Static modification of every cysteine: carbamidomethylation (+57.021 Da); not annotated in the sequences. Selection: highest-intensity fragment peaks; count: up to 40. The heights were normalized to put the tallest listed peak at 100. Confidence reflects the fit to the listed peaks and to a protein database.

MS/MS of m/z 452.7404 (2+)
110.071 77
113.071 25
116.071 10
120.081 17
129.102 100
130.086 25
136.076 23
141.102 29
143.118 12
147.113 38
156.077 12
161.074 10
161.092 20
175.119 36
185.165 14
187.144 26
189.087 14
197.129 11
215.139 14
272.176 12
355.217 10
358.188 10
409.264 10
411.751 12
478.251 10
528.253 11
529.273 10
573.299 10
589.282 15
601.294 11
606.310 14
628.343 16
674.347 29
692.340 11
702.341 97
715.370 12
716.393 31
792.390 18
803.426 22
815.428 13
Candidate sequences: {"TSVREELA": "99%"}
Formula: C37H65N11O15
Explained intensity: 26%
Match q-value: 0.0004
Residues whose order the peaks leave open: V3-E5
Peak labels: a2 = 161.092, b2 = 189.087, b5 = 573.299, a6 = 674.347, b6 = 702.341, y6 = 716.393, y7 = 803.426, b7 = 815.428

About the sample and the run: The proteins underwent trypsin digestion. These are HCD spectra acquired on Orbitrap Exploris 480.